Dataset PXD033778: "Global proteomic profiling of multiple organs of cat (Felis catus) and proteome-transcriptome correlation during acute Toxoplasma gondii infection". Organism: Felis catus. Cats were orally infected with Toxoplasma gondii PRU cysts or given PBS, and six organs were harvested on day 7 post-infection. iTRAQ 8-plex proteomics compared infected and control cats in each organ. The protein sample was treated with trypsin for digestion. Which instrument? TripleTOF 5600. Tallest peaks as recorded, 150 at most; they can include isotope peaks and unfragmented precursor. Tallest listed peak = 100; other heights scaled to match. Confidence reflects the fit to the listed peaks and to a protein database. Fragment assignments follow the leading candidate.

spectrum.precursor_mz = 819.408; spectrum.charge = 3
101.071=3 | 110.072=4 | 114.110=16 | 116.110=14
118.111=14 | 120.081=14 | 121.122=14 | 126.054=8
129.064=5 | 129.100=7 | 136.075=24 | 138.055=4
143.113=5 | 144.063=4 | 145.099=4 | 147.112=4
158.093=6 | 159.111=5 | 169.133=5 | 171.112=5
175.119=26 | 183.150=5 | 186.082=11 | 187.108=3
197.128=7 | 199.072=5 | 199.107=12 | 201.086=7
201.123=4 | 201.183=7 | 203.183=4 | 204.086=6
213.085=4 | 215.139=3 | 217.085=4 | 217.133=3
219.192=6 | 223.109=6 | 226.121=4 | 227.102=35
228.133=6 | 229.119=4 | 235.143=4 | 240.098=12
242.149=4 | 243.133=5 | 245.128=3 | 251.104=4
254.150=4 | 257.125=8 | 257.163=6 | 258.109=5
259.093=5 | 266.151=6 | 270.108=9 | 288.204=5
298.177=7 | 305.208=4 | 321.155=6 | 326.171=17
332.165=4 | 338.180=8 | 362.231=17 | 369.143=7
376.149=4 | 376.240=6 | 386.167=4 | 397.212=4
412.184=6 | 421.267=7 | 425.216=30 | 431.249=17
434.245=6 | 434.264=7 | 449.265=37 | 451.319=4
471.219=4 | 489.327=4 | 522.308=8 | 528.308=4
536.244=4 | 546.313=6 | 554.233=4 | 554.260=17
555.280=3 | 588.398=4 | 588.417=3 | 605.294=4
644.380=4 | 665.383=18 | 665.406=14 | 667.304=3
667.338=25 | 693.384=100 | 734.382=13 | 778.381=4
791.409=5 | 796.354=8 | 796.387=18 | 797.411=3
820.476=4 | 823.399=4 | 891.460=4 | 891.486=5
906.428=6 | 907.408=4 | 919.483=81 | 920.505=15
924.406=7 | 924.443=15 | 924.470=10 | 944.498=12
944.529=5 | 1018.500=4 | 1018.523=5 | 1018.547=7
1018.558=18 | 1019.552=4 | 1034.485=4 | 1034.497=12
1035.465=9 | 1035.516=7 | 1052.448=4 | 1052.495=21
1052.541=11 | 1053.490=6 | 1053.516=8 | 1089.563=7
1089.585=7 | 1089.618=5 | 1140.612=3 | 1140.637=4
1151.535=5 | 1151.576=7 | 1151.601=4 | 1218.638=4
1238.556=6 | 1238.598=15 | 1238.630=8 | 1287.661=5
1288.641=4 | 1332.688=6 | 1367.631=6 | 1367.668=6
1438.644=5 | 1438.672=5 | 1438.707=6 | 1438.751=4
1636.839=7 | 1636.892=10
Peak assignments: 175.119 y1; 338.180 y2; 425.216 y3; 554.260 y4; 667.338 y5; 796.387 y6; 924.443 y7; 1052.495 y8; 1151.576 y9; 1238.598 y10; 1367.631 y11; 1438.672 y12; 362.231 b1; 449.265 b2; 546.313 b3; 693.384 b4; 919.483 b6; 1018.547 b7; 1089.585 b8; 1218.638 b9; 158.093 y1-17; 321.155 y2-17; 536.244 y4-18; 778.381 y6-18; 906.428 y7-18; 907.408 y7-17; 1034.497 y8-18; 1035.465 y8-17; 431.249 b2-18; 528.308 b3-18; 1287.661 b10-18; 421.267 a2; 891.486 a6; 159.111 int SV-28; 171.112 int VA; 187.108 int SV; 199.107 int PE-28; 201.086 int AE; 201.123 int EV-28; 215.139 int EL-28; 217.133 int PF-28; 223.109 int SY-28; 227.102 int PE; 228.133 int VQ; 229.119 int EV; 240.098 int QE-18; 243.133 int EL; 245.128 int PF; 251.104 int SY; 257.125 int QQ; 258.109 int QE; 326.171 int PEV; 386.167 int QQE; 471.219 int PFPE; 101.071 Imm-Q; 136.075 Imm-Y; 114.110 tag reporter; 116.110 tag reporter; 118.111 tag reporter; 121.122 tag reporter; 1019.552 b7 isotope; 1053.490 y8 isotope
Sequence: (+304.21)-GSPFPEVAESVQQELESYR, 99%
Mods: an iTRAQ 8-plex tag on the N-terminus
Chemical formula: C101[13C]7H166N27[15N]O37
Monoisotopic mass: 2455.2174 Da
Explained intensity: 59%
Bond coverage: 17 of 18
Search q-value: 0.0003
Source protein: Sec1 family domain containing 1 (SCFD1, A0ABI7YZY4)
Residues whose order the peaks leave open: P5-E6